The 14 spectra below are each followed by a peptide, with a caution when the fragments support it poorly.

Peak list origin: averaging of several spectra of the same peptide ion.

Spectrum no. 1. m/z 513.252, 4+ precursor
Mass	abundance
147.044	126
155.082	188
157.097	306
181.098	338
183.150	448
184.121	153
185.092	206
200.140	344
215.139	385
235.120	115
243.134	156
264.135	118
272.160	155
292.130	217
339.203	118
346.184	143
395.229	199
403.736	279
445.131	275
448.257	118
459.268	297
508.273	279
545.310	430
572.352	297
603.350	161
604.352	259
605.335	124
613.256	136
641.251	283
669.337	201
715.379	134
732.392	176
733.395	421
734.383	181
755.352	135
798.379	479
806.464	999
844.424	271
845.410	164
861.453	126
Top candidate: PSPIQAEC(gsh)IPHLLNGR [90%]
Bonds covered: 6 of 15
Interpreted peaks:
806.464 y7
157.097 a2
459.268 y4
572.352 y5
403.736 y7++
185.092 b2
395.229 b4
346.184 y3
755.352 y11-H2O++
339.203 PIQ internal
264.135 b3-H2O

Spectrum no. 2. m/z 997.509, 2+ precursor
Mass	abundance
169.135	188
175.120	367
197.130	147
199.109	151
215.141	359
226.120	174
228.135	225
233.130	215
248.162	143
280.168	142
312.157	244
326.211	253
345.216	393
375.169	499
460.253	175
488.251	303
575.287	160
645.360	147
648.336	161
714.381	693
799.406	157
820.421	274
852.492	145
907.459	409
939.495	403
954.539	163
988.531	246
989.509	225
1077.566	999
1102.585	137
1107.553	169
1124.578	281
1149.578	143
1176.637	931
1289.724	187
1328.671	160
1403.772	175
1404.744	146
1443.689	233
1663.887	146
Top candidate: EISPYS(fo)IVGLSATWDVTK [90%]
Bonds covered: 8 of 17
Interpreted peaks:
1077.566 y10
1176.637 y11
907.459 y8
215.141 a2
820.421 y7
312.157 b3-H2O
1289.724 y12
648.336 y5
1328.671 b13-H2O
645.360 y12++
1404.744 y13
248.162 y2

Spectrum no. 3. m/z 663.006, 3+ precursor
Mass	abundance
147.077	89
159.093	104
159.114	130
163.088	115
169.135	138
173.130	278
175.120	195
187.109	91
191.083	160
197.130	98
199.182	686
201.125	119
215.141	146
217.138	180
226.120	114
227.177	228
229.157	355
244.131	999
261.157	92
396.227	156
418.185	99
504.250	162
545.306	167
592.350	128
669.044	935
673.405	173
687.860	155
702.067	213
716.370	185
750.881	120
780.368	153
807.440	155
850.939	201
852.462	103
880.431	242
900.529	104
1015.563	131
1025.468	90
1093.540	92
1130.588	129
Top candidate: IIHPM(ox)GEIDAMEFLINK [30%]; IIHPMGEIDAM(ox)EFLINK [25%]
The site of the modification is ambiguous.
Interpreted peaks (best match):
244.131 y2-NH3
199.182 a2
227.177 b2
261.157 y2
1093.540 b10

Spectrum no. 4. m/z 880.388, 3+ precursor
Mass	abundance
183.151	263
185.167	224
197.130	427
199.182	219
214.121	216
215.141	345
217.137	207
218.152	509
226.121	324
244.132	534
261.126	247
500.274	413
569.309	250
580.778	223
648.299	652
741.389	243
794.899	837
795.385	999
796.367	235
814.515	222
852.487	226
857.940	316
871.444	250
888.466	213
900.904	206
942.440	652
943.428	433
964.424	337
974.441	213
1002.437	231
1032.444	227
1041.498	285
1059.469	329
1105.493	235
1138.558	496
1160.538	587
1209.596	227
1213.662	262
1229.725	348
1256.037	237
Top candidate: KDWFDFYGYADAPVFFGGNSDAK with a sodium ion in place of a proton (+21.982 Da); the site is not settled [99%]
Interpreted peaks:
795.385 y8
648.299 y7
942.440 y9
244.132 b2
218.152 y2
1138.558 y11
943.428 y9 iso1
197.130 PV internal
1059.469 b8
226.121 b2-H2O
1041.498 y10
1256.037 y22++
1105.493 y20++
1002.437 b7
1209.596 y12
974.441 y18++
900.904 y17++

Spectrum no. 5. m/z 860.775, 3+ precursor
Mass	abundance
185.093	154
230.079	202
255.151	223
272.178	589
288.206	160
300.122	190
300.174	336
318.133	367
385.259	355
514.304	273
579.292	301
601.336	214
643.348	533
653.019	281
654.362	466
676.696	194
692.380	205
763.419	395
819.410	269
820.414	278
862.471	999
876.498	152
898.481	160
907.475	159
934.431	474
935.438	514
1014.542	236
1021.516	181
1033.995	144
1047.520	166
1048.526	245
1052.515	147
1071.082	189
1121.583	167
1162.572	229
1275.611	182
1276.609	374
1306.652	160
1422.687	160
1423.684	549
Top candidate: KDPDVVAHIDAIWDELAIFNNGK [90%]
Bonds covered: 7 of 22
Interpreted peaks:
862.471 b8
654.362 b6
763.419 y7
300.174 y3-H2O
579.292 y5
692.380 y6
1306.652 y11
876.498 y8

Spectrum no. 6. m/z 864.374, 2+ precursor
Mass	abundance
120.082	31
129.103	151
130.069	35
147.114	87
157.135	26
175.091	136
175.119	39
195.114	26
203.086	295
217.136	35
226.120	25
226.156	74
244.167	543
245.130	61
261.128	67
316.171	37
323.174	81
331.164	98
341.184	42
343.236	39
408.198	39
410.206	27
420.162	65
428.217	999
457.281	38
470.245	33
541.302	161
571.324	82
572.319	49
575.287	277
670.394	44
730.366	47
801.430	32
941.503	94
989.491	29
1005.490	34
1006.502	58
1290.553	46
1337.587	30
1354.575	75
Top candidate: MAIC(cam)GSCGM(ox)MVNNVPK [90%]; MAIC(cam)GSCGMM(ox)VNNVPK [10%]
The site of the modification is ambiguous.
Bonds covered: 10 of 15
Interpreted peaks (best match):
244.167 y2
203.086 b2
129.103 y1-H2O
175.091 a2
941.503 y9-CH4SO
147.114 y1
571.324 y5
226.156 y2-H2O
572.319 y5 iso1
670.394 y6
343.236 y3
457.281 y4
316.171 b3
1005.490 y9
801.430 y7

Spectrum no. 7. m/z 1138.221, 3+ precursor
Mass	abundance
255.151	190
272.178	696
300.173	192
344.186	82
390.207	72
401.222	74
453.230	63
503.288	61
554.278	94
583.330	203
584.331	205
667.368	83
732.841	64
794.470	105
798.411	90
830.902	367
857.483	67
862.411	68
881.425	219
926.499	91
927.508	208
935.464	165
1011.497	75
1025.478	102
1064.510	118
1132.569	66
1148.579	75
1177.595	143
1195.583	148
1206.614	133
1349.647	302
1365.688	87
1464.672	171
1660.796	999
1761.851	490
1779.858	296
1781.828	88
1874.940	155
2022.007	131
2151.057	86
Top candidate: WITTDFAEALLEF(deam)ITPVDGDIEHMLTFMR [99%]
Bonds covered: 15 of 28
Interpreted peaks:
1660.796 y14
272.178 a2
1761.851 y15
830.902 y14++
1349.647 y11
881.425 y15++
300.173 b2
1464.672 y12
935.464 y7
1874.940 y16
1177.595 y9
1064.510 y8
554.278 y4
798.411 y6
667.368 y5
1148.579 b10
401.222 b3
732.841 y12++
453.230 y3

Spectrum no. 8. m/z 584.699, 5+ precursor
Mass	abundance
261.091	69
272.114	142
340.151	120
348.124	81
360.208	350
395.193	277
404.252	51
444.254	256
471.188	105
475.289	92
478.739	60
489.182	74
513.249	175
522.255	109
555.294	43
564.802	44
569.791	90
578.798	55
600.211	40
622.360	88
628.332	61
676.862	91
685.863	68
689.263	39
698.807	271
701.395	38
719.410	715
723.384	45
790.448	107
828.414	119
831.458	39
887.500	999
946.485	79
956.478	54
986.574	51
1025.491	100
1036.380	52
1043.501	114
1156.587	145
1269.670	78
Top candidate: VEAEQSLITVEGDKASM(ox)EVPAPFAGTVK [90%]
Bonds covered: 8 of 27
Interpreted peaks:
887.500 y9
719.410 y7
360.208 y7++
444.254 y9++
790.448 y8
475.289 y5
622.360 y6
986.574 y10
404.252 y4
555.294 y16+++
701.395 y7-H2O

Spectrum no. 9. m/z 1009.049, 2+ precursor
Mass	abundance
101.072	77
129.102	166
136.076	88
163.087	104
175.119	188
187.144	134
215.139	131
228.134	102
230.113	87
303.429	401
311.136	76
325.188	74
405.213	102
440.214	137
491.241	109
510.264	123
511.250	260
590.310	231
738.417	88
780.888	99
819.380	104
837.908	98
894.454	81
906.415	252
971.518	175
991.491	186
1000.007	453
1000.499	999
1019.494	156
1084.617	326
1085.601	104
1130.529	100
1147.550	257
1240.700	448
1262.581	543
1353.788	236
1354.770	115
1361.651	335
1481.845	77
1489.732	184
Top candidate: TLW(kyn)MQLGVINEQAAVLAR [90%]
Bonds covered: 8 of 17
Interpreted peaks:
1240.700 y12
1084.617 y10
1353.788 y13
175.119 y1
971.518 y9
187.144 a2
215.139 b2
1354.770 y13 iso1
405.213 b3
228.134 IN internal
1481.845 y14
101.072 immonium Q

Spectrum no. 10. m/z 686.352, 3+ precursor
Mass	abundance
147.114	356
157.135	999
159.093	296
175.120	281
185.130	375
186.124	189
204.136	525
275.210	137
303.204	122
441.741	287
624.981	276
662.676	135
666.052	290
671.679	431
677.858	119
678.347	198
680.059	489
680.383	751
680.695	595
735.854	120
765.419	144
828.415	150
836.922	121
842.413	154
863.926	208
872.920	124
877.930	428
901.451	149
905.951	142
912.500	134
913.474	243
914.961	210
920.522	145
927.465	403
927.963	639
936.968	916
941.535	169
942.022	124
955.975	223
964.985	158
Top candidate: AIAEQLKYTGNKDAAAAVGK + a potassium ion in place of a proton (+37.956 Da) (site open) [90%]
Interpreted peaks:
157.135 a2
936.968 y18++
927.963 y18-H2O++
204.136 y2
877.930 b17++
927.465 b18++
185.130 b2
147.114 y1
624.981 y18+++
955.975 b19++
186.124 y2-H2O
842.413 b16++
828.415 y16-NH3++
901.451 y17++
662.676 y19+++
303.204 y3
836.922 y16++
735.854 b13++

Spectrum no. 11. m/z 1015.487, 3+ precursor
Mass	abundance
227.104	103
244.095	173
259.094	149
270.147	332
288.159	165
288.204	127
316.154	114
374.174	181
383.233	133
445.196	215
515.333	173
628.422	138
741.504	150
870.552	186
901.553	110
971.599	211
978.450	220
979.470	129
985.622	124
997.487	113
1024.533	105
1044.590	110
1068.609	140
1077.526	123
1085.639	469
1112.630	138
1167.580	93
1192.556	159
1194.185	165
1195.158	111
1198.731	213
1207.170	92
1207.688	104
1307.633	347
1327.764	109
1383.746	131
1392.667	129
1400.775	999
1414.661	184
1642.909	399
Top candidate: LWLSAGLTYAFNEDASIDVGASYMHGQK [60%]
Interpreted peaks:
1307.633 y25-H2O++
978.450 y9
1192.556 y11
1392.667 y13
1077.526 y10

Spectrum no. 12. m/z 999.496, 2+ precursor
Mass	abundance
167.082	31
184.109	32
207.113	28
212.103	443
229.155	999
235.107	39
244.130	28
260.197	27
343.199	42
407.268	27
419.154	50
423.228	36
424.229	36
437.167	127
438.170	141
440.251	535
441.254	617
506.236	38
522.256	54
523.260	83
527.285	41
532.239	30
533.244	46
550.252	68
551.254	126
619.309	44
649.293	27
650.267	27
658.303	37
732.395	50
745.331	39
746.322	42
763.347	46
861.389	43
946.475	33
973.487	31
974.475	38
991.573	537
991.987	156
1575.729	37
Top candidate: ASTM(ox)GDREAELATLEFLK [60%]
Interpreted peaks:
861.389 b16-NH3++
260.197 y2
407.268 y3

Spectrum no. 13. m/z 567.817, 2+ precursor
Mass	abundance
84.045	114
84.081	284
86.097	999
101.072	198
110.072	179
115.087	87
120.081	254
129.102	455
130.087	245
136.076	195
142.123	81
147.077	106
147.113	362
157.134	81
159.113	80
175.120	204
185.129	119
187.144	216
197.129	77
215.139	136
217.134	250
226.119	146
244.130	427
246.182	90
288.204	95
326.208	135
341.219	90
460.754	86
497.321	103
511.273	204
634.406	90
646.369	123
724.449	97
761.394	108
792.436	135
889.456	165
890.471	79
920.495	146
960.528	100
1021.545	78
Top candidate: LTQFRDQVK [99%]
Bonds covered: 7 of 8
Interpreted peaks:
86.097 immonium L/I
129.102 y1-H2O
147.113 y1
84.081 immonium K-NH3
120.081 immonium F
130.087 y1-NH3
187.144 a2
511.273 y8++
101.072 immonium Q
889.456 b7
920.495 y7
215.139 b2
792.436 y6
646.369 b5
84.045 immonium Q-NH3
761.394 b6
246.182 y2
460.754 y7++
890.471 b7 iso1
1021.545 y8
197.129 b2-H2O

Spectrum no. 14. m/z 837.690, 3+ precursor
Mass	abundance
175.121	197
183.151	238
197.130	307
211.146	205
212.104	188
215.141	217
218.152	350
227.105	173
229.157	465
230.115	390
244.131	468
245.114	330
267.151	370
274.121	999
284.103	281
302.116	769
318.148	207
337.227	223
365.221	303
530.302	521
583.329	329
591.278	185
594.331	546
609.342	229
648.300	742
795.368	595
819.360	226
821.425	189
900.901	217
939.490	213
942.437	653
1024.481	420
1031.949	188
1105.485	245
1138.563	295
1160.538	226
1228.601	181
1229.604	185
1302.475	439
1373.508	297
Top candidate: DWFDFYGYADAPVFFGGNSDAK with a sodium ion in place of a proton (+21.982 Da) (unlocalised) [99%]
Interpreted peaks:
274.121 a2
302.116 b2
648.300 y7
942.437 y9
795.368 y8
1302.475 b10
1024.481 y10-NH3
218.152 y2
197.130 PV internal
1373.508 b11
1138.563 y11
284.103 b2-H2O
1105.485 y20++
900.901 y17++
1031.949 y19++
591.278 y6

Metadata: Sample species: Escherichia coli. These are HCD spectra.